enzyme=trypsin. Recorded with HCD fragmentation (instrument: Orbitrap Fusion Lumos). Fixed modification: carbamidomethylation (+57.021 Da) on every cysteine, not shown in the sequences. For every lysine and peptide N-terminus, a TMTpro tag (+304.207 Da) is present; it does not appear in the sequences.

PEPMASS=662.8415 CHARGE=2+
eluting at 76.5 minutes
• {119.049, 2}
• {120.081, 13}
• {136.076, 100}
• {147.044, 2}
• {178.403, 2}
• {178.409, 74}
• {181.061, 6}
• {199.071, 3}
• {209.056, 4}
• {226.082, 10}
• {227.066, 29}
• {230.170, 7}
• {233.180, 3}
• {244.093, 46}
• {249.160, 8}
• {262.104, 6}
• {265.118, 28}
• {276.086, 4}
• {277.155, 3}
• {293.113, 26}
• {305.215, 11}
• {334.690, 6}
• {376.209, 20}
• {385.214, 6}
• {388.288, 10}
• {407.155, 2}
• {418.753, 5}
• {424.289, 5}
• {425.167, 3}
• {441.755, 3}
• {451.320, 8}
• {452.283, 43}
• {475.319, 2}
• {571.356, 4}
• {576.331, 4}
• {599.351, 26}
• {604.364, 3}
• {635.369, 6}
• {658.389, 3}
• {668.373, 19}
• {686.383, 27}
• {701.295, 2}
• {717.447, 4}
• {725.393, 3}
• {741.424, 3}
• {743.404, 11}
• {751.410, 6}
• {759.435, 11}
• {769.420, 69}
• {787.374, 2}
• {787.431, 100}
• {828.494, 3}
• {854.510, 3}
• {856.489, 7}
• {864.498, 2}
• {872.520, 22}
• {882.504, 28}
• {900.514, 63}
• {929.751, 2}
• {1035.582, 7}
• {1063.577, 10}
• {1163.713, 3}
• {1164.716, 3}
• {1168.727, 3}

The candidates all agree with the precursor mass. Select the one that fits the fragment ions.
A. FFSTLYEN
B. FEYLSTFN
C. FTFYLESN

Answer: A, FFSTLYEN. Count the b and y ions that match: 8 for A, 1 for B and 1 for C.

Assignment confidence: 99%
Fragment matches:
ion	m/z
y2	262.104
y3	425.167
b1	452.283
b2	599.351
b3	686.383
b4	787.431
b5	900.514
b6	1063.577
y2-H2O	244.093
y3-H2O	407.155
b3-H2O	668.373
b4-H2O	769.420
b5-H2O	882.504
a1	424.289
a2	571.356
a3	658.389
a4	759.435
a5	872.520
a6	1035.582
LY-CO internal	249.160
YE-CO internal	265.118
LY internal	277.155
YE internal	293.113
immonium F	120.081
immonium Y	136.076
intact tag	305.215